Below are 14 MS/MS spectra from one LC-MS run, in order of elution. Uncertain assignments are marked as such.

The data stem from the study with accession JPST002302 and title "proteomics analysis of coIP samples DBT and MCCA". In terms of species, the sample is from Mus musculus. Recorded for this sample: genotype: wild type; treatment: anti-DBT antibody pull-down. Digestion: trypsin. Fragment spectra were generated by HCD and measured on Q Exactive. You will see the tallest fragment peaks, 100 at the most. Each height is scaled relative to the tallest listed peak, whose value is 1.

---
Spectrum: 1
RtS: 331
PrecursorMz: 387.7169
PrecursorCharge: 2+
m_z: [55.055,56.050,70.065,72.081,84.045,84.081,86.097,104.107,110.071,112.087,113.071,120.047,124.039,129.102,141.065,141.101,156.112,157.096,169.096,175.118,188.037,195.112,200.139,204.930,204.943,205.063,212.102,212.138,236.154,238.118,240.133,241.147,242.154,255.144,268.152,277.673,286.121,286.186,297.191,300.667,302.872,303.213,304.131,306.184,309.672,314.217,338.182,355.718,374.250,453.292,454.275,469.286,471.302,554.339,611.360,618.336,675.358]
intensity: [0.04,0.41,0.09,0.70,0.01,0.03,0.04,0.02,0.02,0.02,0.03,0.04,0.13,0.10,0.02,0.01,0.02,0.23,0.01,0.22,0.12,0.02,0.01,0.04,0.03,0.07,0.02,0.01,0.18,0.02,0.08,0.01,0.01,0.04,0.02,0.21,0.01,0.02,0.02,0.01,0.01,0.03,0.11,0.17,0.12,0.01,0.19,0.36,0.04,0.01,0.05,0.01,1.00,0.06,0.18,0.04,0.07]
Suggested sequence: VGM(ox)PAKR - very strong
Matched intensity: 79% | Bonds covered: 6 of 6 | Source protein: Stress-70 protein, mitochondrial (Hspa9, P38647)
What each peak is: y(1) at 175.118 | y(2) at 303.213 | y(3) at 374.250 | y(4) at 471.302 | y(4)^2 at 236.154 | y(5) at 618.336 | y(5)^2 at 309.672 | y(6) at 675.358 | y(6)^2 at 338.182 | b(2) at 157.096 | b(3) at 304.131 | y(2)-17 at 286.186 | y(4)-18 at 453.292 | y(4)-17 at 454.275 | y(5)-64 at 554.339 | y(5)-64^2 at 277.673 | y(6)-64 at 611.360 | y(6)-64^2 at 306.184 | b(3)-64 at 240.133 | b(3)-18 at 286.121 | a(2) at 129.102 | prec-64^2 at 355.718 | int(PA-28) at 141.101 | int(PA) at 169.096 | int(AK) at 200.139 | int(GM(ox)) at 205.063 | int(PAK) at 297.191 | imm(P) at 70.065 | imm(V) at 72.081 | imm(K-17) at 84.081 | imm(R-17) at 112.087

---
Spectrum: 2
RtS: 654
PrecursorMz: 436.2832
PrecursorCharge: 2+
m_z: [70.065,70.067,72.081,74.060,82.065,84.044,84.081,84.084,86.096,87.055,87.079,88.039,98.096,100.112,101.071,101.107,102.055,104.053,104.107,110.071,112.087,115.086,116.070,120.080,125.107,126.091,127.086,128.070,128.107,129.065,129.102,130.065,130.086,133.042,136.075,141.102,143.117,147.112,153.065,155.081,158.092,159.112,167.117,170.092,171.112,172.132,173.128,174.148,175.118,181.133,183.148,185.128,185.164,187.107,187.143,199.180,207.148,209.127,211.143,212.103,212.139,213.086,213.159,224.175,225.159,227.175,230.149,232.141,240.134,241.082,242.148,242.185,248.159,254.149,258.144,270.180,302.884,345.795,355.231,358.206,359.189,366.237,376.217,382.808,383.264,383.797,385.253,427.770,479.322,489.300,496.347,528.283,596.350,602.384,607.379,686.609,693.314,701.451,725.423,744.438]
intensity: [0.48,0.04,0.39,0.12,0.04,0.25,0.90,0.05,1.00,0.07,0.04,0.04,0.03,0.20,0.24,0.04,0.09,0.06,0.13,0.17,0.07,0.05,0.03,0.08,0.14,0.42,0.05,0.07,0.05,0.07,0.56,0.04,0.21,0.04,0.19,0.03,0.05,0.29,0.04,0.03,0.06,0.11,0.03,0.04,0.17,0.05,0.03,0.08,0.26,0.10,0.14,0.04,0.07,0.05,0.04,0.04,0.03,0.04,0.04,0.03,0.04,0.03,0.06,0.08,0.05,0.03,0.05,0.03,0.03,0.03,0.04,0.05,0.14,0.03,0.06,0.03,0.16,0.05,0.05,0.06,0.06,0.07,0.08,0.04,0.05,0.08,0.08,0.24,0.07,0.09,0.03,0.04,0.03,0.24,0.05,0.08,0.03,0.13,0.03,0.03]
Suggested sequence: (ac)-KVLIQTK - strong
Matched intensity: 52% | Bonds covered: 6 of 6 | Source protein: Heat shock protein 75 kDa, mitochondrial (Trap1, Q9CQN1)
What each peak is: y(1) at 147.112 | y(2) at 248.159 | y(3) at 376.217 | y(4) at 489.300 | y(5) at 602.384 | y(6) at 701.451 | b(1) at 171.112 | b(2) at 270.180 | b(3) at 383.264 | b(4) at 496.347 | y(1)-18 at 129.102 | y(1)-17 at 130.086 | y(2)-18 at 230.149 | y(3)-18 at 358.206 | y(3)-17 at 359.189 | b(3)-17 at 366.237 | b(4)-17 at 479.322 | b(5)-17 at 607.379 | a(1) at 143.117 | a(2) at 242.185 | prec-17^2 at 427.770 | int(LIQ) at 355.231 | imm(V) at 72.081 | imm(T) at 74.060 | imm(Q-17) at 84.044 | imm(K-17) at 84.081 | imm(L/I) at 86.096 | imm(Q) at 101.071 | imm(K) at 101.107

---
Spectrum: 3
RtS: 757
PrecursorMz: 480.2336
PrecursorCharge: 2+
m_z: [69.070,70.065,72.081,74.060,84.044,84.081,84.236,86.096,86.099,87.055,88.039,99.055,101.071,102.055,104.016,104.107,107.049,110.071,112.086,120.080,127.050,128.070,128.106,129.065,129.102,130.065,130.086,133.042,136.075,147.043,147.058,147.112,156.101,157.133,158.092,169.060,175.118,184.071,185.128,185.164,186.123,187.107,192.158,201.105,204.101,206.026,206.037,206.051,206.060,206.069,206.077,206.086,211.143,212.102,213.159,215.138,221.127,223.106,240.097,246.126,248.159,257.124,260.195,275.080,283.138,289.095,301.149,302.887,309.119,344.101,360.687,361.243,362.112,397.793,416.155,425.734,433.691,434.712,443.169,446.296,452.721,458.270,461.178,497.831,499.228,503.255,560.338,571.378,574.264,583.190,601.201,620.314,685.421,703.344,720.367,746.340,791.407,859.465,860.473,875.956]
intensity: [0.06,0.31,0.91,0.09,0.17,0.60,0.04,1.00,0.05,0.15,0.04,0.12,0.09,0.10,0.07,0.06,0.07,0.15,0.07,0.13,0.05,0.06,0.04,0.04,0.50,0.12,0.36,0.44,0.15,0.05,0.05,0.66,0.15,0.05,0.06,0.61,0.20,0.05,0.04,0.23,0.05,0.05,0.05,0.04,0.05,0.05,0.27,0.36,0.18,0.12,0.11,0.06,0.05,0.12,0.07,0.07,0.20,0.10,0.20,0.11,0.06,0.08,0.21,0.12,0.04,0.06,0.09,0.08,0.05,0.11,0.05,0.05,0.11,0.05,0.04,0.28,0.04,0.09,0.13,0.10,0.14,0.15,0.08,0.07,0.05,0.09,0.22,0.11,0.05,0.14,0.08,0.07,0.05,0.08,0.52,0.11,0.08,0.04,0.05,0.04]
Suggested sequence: AN(-nh3)AC(cam)NSVIK - moderate
What each peak is: y(1) at 147.112 | y(2) at 260.195 | y(4) at 446.296 | y(5) at 560.338 | y(6) at 720.367 | y(6)^2 at 360.687 | y(7) at 791.407 | b(2) at 169.060 | b(3) at 240.097 | b(6) at 601.201 | y(1)-18 at 129.102 | y(1)-17 at 130.086 | y(4)-17^2 at 215.138 | y(6)-17 at 703.344 | b(6)-18 at 583.190 | a(3) at 212.102 | int(NSV-18) at 283.138 | int(NSV) at 301.149 | int(C(cam)NS-18) at 344.101 | int(C(cam)NS) at 362.112 | int(C(cam)NSV) at 461.178 | imm(V) at 72.081 | imm(K-17) at 84.081 | imm(L/I) at 86.096 | imm(N) at 87.055 | imm(C(cam)) at 133.042

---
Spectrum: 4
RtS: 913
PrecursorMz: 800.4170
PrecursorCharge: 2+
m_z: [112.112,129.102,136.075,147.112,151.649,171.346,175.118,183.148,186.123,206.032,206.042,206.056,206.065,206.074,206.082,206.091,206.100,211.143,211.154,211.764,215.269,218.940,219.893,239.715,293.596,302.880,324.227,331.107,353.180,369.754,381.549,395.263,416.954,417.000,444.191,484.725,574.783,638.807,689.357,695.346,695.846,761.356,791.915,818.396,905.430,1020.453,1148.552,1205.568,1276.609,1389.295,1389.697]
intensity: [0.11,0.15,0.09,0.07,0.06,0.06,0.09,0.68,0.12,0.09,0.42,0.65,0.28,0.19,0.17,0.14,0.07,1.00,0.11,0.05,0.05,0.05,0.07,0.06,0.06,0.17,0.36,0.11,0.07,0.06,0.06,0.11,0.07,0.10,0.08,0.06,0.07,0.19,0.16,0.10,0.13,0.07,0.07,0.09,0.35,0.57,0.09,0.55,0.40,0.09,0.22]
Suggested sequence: (+26)-ALLAGKDSETGENIR - strong
Matched intensity: 57% | Bonds covered: 9 of 14 | Source protein: Stress-70 protein, mitochondrial (Hspa9, P38647)
What each peak is: y(1) at 175.118 | y(6) at 689.357 | y(7) at 818.396 | y(8) at 905.430 | y(9) at 1020.453 | y(10) at 1148.552 | y(10)^2 at 574.783 | y(11) at 1205.568 | y(12) at 1276.609 | y(12)^2 at 638.807 | y(13) at 1389.697 | y(13)^2 at 695.346 | b(2) at 211.143 | b(3) at 324.227 | b(4) at 395.263 | a(2) at 183.148 | int(GK) at 186.123 | y(13)^2 13C at 695.846

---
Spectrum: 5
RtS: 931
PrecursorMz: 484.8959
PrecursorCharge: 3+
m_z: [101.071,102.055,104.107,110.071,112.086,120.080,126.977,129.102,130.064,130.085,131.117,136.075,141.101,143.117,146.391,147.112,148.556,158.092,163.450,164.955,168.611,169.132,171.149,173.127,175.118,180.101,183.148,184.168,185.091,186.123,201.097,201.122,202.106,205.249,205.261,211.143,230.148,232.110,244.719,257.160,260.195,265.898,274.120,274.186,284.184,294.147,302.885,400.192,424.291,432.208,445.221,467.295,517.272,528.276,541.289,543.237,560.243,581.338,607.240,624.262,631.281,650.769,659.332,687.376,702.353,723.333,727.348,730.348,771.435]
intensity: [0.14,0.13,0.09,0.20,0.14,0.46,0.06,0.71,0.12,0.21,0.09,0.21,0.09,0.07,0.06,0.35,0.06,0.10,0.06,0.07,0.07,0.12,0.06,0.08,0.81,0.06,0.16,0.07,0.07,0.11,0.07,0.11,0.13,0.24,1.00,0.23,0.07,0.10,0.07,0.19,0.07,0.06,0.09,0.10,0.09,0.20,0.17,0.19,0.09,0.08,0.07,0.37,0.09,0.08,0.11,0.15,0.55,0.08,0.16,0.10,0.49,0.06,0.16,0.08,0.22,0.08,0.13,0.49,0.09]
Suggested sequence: (+26)-RFDDAVVQSDM(ox)K - strong
Matched intensity: 39% | Bonds covered: 7 of 11 | Source protein: Heat shock cognate 71 kDa protein (Hspa8, P63017)
What each peak is: y(1) at 147.112 | y(2) at 294.147 | y(5) at 624.262 | y(6) at 723.333 | b(3) at 445.221 | b(4) at 560.243 | b(5) at 631.281 | b(6) at 730.348 | y(1)-18 at 129.102 | y(1)-17 at 130.085 | y(2)-64 at 230.148 | y(4)-64 at 432.208 | y(5)-17 at 607.240 | y(6)-64 at 659.332 | a(6) at 702.353 | imm(Q) at 101.071 | imm(R-17) at 112.086 | imm(F) at 120.080

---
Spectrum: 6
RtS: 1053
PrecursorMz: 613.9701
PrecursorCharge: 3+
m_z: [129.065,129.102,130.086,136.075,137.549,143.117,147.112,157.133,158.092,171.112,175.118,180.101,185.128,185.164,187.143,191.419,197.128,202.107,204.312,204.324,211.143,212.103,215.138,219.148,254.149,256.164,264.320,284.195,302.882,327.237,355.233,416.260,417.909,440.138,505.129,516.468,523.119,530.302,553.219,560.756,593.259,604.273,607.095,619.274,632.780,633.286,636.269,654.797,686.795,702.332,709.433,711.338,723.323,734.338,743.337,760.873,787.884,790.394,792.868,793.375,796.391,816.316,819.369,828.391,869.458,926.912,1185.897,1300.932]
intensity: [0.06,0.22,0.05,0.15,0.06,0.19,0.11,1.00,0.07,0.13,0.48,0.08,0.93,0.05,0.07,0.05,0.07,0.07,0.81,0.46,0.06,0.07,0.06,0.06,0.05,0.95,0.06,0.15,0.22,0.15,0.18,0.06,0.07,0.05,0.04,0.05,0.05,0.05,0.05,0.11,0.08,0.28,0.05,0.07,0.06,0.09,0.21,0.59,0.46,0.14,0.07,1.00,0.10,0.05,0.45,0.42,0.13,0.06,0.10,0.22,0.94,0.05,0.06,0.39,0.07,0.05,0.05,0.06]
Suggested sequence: AIAVLTSGGDAQGM(ox)NAAVR + a sodium ion in place of a proton (+21.982 Da) (site open) - weak
What each peak is: y(1) at 175.118 | y(4) at 416.260 | y(5) at 530.302 | y(13)^2 at 636.269 | y(14)^2 at 686.795 | y(15)^2 at 743.337 | y(16)^2 at 792.868 | y(17)^2 at 828.391 | b(2) at 185.128 | b(3) at 256.164 | b(4) at 355.233 | y(1)-17 at 158.092 | y(9)-64 at 869.458 | y(13)-64^2 at 604.273 | y(14)-64^2 at 654.797 | y(15)-64^2 at 711.338 | y(15)-18^2 at 734.338 | y(16)-64^2 at 760.873 | y(17)-64^2 at 796.391 | a(2) at 157.133 | a(4) at 327.237 | int(IAV) at 284.195

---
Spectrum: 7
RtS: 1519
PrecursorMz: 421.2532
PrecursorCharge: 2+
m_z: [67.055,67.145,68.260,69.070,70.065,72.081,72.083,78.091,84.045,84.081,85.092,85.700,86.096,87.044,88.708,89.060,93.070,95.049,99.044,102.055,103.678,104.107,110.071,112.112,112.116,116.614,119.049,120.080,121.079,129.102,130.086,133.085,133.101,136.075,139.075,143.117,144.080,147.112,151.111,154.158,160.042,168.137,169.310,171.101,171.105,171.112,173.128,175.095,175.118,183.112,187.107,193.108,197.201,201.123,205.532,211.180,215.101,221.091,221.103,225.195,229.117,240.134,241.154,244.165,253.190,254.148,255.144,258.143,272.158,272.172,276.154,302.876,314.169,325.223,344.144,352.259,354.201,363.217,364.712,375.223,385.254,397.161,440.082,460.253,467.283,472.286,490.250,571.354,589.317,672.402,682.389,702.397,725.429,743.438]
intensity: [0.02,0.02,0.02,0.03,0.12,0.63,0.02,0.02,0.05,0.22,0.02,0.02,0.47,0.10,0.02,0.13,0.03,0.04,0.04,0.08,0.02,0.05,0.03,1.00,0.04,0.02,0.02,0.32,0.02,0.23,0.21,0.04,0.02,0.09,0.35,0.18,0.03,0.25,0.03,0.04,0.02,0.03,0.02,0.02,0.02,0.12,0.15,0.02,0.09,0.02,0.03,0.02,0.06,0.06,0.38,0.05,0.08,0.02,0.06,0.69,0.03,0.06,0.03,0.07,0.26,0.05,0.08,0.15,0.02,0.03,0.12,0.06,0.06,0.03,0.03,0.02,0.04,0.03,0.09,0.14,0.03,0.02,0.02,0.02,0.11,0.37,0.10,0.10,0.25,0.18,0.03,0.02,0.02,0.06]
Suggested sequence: (+26)-ILVDVEK - strong
Matched intensity: 54% | Bonds covered: 6 of 6 | Source protein: Glycogen phosphorylase, brain form (Pygb, Q8CI94)
What each peak is: y(1) at 147.112 | y(2) at 276.154 | y(3) at 375.223 | y(4) at 490.250 | y(5) at 589.317 | y(6) at 702.397 | b(2) at 253.190 | b(3) at 352.259 | b(4) at 467.283 | y(1)-18 at 129.102 | y(1)-17 at 130.086 | y(2)-18 at 258.143 | a(1) at 112.112 | a(2) at 225.195 | int(VD-28) at 187.107 | int(VE-28) at 201.123 | int(VD) at 215.101 | int(VE) at 229.117 | int(VDV) at 314.169 | int(DVE) at 344.144 | imm(V) at 72.081 | imm(E-18) at 84.045 | imm(K-17) at 84.081 | imm(L/I) at 86.096 | imm(E) at 102.055

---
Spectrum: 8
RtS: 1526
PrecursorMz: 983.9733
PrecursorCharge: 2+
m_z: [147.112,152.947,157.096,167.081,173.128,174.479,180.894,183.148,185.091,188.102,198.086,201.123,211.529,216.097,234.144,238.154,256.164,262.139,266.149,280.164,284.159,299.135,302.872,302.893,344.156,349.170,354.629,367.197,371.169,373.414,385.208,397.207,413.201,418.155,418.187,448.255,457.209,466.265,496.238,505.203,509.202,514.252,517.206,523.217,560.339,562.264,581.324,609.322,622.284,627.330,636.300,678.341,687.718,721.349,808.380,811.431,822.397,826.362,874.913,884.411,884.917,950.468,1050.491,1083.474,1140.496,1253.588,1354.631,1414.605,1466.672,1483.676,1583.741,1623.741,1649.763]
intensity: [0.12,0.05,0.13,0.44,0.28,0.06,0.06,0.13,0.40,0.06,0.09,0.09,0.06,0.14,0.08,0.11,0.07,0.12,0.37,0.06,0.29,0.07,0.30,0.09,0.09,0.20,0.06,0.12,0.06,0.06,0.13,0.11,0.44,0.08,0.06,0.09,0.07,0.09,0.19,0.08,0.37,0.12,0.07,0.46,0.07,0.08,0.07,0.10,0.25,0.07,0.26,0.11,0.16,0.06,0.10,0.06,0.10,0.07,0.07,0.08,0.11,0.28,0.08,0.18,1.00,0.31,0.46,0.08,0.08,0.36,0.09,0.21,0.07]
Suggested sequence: SLPSVETLGC(pam)TSVIC(cam)SDK - moderate
What each peak is: y(1) at 147.112 | y(2) at 262.139 | y(3) at 349.170 | y(4) at 509.202 | y(5) at 622.284 | y(6) at 721.349 | y(7) at 808.380 | y(9) at 1083.474 | y(10) at 1140.496 | y(11) at 1253.588 | y(12) at 1354.631 | y(13) at 1483.676 | b(2) at 201.123 | b(4) at 385.208 | y(16)-18^2 at 874.913 | b(3)-18 at 280.164 | b(4)-18 at 367.197 | b(5)-18 at 466.265 | a(2) at 173.128 | int(PSV-18) at 266.149 | int(PSV) at 284.159 | int(PSVE) at 413.201 | int(PSVET) at 514.252 | int(PSVETL) at 627.330

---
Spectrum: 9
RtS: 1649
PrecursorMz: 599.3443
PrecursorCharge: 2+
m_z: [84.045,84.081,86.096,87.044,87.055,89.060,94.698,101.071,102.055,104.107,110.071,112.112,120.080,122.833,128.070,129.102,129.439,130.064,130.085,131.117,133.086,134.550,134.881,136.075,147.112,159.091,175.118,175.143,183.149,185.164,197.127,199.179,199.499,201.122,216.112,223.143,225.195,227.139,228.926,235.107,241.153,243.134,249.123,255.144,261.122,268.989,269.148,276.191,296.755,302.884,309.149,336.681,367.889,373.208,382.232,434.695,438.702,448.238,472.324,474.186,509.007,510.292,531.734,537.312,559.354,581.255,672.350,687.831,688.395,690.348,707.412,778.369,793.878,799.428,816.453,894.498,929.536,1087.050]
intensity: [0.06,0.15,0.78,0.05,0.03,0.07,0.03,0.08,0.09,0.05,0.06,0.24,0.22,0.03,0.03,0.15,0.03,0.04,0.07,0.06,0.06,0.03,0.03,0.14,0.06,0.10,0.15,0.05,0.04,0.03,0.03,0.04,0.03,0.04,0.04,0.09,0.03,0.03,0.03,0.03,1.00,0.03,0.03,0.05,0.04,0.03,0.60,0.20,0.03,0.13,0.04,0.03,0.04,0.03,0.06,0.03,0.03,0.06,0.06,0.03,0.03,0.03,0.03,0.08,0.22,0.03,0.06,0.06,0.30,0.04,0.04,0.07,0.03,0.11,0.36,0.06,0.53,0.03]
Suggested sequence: (+26)-ELLQESALIR - strong
Matched intensity: 56% | Bonds covered: 6 of 9 | Source protein: Heat shock protein 75 kDa, mitochondrial (Trap1, Q9CQN1)
What each peak is: y(1) at 175.118 | y(4) at 472.324 | y(5) at 559.354 | y(6) at 688.395 | y(7) at 816.453 | y(8) at 929.536 | b(2) at 269.148 | b(3) at 382.232 | b(4) at 510.292 | y(7)-17 at 799.428 | a(1) at 128.070 | a(2) at 241.153 | imm(E-18) at 84.045 | imm(L/I) at 86.096 | imm(Q) at 101.071 | imm(E) at 102.055

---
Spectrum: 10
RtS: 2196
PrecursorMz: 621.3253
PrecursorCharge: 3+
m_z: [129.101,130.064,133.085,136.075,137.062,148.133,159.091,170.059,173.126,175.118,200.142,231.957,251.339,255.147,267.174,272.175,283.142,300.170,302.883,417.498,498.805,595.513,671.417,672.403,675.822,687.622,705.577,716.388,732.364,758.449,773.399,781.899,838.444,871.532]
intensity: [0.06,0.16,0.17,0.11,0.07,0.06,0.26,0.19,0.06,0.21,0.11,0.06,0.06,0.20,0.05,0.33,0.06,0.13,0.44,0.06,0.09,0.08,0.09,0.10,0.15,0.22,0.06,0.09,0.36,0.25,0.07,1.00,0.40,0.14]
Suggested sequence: WLVLC(cam)NPGLAEVIAER plus a sodium ion in place of a proton (+21.982 Da), site not determined - weak
What each peak is: y(1) at 175.118 | y(12)^2 at 675.822 | y(13)^2 at 732.364 | y(14)^2 at 781.899 | y(15)^2 at 838.444 | b(2) at 300.170 | a(2) at 272.175 | imm(W) at 159.091

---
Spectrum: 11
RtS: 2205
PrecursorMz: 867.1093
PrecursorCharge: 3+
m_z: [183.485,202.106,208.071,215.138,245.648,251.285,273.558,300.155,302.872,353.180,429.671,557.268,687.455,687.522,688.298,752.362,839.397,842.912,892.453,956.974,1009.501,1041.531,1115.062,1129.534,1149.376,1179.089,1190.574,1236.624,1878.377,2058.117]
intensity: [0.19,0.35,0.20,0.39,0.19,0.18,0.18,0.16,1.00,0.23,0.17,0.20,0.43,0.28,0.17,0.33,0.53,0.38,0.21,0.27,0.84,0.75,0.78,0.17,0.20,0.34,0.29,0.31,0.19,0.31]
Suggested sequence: ELGAFGLQVPSELGGLGLSNTQYAR plus a sodium ion in place of a proton (+21.982 Da), site not determined - weak
What each peak is: y(6) at 752.362 | y(7) at 839.397 | y(9) at 1009.501 | y(12) at 1236.624 | y(16)^2 at 842.912 | y(17)^2 at 892.453 | y(20)^2 at 1041.531 | y(21)^2 at 1115.062 | y(23)^2 at 1179.089 | b(3) at 300.155 | b(4)-18 at 353.180 | b(6)-18 at 557.268 | a(2) at 215.138

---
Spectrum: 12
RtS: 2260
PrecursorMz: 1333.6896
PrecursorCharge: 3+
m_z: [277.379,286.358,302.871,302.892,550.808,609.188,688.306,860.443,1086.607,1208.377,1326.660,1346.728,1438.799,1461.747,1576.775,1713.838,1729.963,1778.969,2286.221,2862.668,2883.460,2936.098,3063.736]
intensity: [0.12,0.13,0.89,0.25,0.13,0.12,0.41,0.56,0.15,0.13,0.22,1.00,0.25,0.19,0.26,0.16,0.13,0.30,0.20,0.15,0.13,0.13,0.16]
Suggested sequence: VAVLQALASTVNRDPTAAPYVFHDDPYLIPTSALESR picked at isotope +1 - weak
What each peak is: y(8) at 860.443 | y(10) at 1086.607 | y(12) at 1346.728 | y(13) at 1461.747 | y(14) at 1576.775 | y(15) at 1713.838 | b(14) at 1438.799 | b(18) at 1778.969 | b(25)^2 at 1326.660

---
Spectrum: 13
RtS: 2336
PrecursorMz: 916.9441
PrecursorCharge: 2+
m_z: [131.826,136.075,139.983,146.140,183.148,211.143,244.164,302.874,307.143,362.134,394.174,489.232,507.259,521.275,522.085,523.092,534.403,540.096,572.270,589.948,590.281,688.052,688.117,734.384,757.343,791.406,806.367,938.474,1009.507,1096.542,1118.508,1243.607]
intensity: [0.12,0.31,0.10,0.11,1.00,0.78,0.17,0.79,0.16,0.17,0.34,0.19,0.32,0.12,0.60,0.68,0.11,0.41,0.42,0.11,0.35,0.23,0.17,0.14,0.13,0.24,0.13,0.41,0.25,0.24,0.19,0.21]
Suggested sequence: (+26)-ALYDTFSAFGNILSC(cam)K - strong
Matched intensity: 57% | Bonds covered: 11 of 15
What each peak is: y(2) at 307.143 | y(3) at 394.174 | y(4) at 507.259 | y(6) at 734.384 | y(7) at 791.406 | y(8) at 938.474 | y(9) at 1009.507 | y(10) at 1096.542 | y(11) at 1243.607 | b(2) at 211.143 | b(4) at 489.232 | b(5) at 590.281 | b(5)-18 at 572.270 | b(7)-18 at 806.367 | a(2) at 183.148 | imm(Y) at 136.075

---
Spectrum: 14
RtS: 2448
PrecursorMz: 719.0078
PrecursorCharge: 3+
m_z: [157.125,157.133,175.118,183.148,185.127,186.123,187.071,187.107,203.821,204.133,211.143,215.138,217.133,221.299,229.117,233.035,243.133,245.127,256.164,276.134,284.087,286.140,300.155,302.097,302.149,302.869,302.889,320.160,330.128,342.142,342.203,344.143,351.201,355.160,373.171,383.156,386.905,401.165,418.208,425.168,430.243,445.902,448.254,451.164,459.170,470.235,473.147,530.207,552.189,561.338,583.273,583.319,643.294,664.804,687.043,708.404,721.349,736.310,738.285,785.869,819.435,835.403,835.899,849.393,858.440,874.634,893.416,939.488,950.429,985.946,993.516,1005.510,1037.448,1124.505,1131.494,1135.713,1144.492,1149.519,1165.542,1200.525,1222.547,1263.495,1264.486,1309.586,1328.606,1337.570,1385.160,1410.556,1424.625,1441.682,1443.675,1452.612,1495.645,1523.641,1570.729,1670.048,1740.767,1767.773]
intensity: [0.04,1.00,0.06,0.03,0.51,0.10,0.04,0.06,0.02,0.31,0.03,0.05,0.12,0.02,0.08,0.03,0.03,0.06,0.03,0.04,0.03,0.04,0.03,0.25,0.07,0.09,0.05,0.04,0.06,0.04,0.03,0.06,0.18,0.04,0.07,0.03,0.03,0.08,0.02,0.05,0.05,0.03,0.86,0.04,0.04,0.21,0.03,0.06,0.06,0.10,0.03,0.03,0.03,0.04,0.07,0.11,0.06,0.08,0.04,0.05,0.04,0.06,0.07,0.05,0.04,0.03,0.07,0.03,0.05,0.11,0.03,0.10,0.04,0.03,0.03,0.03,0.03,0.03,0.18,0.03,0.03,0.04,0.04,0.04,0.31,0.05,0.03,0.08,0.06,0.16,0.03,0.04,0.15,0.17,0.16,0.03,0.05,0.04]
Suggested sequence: unidentified